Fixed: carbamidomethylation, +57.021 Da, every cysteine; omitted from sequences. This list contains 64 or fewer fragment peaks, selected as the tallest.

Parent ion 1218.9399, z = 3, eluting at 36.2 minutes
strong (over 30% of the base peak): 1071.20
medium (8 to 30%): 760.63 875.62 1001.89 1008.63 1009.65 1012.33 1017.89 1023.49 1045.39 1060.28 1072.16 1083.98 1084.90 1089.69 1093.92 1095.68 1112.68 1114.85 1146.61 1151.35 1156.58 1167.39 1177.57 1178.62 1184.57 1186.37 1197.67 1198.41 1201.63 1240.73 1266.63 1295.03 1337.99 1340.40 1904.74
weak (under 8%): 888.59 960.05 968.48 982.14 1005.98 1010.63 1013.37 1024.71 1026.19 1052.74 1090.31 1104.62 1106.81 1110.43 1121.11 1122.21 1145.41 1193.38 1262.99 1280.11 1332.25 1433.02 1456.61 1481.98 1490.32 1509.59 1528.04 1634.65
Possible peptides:
#1 APSVAN[+0.9840]VGSHCDLSLKIPEISIQDM[+15.9949]TAQVTSPSGK, probability 0.20
#2 APSVANVGSHCDLSLKIPEISIQDM[+15.9949]TAQVTSPSGK isolated at M+1, probability 0.10
#3 another sequence or form, probability 0.70
Neutral mass: 3653.798 Da
Fragment annotation (best match): y18 = 1904.74 | y19++ = 1009.65 | y28+++ = 1005.98 | b15 = 1509.59 | b20++ = 1045.39 | b33+++ = 1151.35 | y11-H2O = 1104.62 | y21-H2O++ = 1121.11 | y30-H2O+++ = 1071.20

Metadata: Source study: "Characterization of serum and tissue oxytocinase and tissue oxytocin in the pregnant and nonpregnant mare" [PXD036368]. The sample under study is from Equus caballus. Protease used: trypsin. The instrument used was Orbitrap Fusion. Fragment tolerance: 0.5 m/z.